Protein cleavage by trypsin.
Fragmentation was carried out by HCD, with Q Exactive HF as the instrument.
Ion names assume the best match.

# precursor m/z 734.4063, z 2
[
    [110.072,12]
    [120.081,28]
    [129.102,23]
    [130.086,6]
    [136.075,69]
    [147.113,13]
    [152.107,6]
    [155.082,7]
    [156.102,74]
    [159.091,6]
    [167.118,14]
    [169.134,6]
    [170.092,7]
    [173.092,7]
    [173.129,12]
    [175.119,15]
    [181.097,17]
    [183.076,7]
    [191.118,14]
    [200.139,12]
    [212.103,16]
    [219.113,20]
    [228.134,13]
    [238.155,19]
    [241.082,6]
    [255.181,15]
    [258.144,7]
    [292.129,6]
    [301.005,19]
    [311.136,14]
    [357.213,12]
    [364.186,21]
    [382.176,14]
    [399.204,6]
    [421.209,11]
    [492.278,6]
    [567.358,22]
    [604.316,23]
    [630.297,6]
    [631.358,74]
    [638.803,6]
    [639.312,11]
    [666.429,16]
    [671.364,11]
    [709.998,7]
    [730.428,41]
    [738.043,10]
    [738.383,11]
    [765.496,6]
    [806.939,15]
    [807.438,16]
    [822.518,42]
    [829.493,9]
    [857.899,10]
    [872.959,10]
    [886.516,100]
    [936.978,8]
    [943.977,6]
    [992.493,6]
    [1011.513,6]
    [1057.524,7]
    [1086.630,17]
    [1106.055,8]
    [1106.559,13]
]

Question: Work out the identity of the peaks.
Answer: y1 at 175.119, y5 at 631.358, y6 at 730.428, y7 at 829.493, y8 at 886.516, y9 at 1086.630, b2 at 219.113, b3 at 382.176, b5 at 639.312, b6 at 738.383, y5-CH4SO at 567.358, y6-CH4SO at 666.429, y7-CH4SO at 765.496, y8-CH4SO at 822.518, a2 at 191.118, int. K[Lactyl]GV at 357.213, int. YK[Lactyl]G at 421.209, imm(F) at 120.081, imm(Y) at 136.075

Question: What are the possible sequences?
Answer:
- AFYK[Lactyl]GVVPVM[Oxidation]LR (90%)

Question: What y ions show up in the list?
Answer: y1, y5, y6, y7, y8 and y9.

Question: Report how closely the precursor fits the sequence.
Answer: theoretical_mz=734.4051; error=+1.7 ppm.

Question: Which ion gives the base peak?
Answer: The ion y8 accounts for m/z 886.516: the last 8 residues (GVVPVMLR), charge 1+.